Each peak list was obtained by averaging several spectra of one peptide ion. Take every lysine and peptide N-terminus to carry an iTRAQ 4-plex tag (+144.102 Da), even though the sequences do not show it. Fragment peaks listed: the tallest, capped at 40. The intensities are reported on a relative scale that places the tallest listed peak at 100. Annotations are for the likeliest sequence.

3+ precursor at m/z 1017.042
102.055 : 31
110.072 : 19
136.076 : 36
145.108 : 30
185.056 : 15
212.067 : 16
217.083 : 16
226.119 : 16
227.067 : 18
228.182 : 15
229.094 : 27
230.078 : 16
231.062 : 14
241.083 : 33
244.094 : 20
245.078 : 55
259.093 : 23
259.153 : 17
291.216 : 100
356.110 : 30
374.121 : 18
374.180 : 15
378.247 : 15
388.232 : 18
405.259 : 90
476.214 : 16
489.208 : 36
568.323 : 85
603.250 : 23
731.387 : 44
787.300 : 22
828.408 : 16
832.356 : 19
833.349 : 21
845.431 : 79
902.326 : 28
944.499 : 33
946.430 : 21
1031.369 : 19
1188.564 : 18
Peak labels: {"291.216": "y1", "405.259": "y2", "568.323": "y3", "731.387": "y4", "845.431": "y5", "944.499": "y6", "1188.564": "y8", "259.153": "b1", "374.180": "b2", "489.208": "b3", "603.250": "b4", "388.232": "y2-NH3", "828.408": "y5-NH3", "787.300": "b6-H3PO4", "902.326": "b7-H3PO4", "1031.369": "b8-H3PO4", "217.083": "internal-DE-CO", "227.067": "internal-DE-H2O", "230.078": "internal-DN", "231.062": "internal-DD", "241.083": "internal-EE-H2O", "245.078": "internal-DE", "259.093": "internal-EE", "356.110": "internal-DEE-H2O", "374.121": "internal-DEE", "102.055": "immonium E", "136.076": "immonium Y", "145.108": "intact tag"}
Sequence: NDDNS[Phospho]DDEDDDEEEDEVNYYNK
Reliability: near certain
Modified residues: phosphorylation on S5 | Formula: C113[13C]6H170N29[15N]2O61P | Share of listed intensity explained: 81% | Bond coverage: 11 of 21 | Residues the ladder does not order: S5-E14, D15-E16

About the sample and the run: In terms of species, the sample is from Plasmodium falciparum. MS2 fragmentation method: HCD.